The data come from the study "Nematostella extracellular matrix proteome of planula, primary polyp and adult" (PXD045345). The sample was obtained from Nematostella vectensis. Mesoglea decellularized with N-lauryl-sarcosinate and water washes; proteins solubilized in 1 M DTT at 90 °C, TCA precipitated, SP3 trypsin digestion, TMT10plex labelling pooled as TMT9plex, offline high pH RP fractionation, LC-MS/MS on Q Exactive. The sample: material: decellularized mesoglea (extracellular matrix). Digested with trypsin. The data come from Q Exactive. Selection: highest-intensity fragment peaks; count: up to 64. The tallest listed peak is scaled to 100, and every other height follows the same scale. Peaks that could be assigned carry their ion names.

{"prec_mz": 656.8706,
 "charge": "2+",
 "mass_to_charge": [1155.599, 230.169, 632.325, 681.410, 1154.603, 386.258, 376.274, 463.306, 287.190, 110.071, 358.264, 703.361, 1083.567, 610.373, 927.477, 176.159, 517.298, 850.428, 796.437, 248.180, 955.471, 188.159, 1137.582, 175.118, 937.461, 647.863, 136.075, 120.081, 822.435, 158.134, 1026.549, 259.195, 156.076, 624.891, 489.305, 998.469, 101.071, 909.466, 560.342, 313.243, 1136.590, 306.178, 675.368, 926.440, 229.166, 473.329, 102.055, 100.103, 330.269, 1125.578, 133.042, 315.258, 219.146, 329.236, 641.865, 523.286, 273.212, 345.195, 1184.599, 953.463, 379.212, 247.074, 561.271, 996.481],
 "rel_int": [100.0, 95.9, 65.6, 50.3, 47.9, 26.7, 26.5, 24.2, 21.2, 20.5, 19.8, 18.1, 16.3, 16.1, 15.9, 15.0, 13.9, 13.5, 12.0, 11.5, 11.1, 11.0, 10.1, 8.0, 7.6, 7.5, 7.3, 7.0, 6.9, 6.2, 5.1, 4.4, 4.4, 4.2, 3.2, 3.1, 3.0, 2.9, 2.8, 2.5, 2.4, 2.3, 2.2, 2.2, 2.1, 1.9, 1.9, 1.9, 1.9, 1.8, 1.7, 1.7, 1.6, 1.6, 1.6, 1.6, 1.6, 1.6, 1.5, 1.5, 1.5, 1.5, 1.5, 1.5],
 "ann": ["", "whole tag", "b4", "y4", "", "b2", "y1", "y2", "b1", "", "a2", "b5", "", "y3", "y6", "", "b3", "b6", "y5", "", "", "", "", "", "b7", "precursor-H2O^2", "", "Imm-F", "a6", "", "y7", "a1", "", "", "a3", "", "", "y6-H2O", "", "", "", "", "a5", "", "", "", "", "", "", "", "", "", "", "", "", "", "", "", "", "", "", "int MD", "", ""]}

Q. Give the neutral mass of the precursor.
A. It comes to 1311.727 Da, via (m/z − 1.00728) × 2.

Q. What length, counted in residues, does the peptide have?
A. 8 residues.

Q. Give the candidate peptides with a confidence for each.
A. (+229.16)-GVMDAFSK(+229.16) - secure, 99%

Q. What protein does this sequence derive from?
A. EF-hand domain-containing protein (NEMVEDRAFT_v1g184535, A7S1I1), residues 576 to 583.

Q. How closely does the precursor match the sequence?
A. Calculation gives m/z 656.8704, hence an error of +0.3 ppm.

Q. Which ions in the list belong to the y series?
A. y1, y2, y3, y4, y5, y6 and y7.

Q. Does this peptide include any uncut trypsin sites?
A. Zero.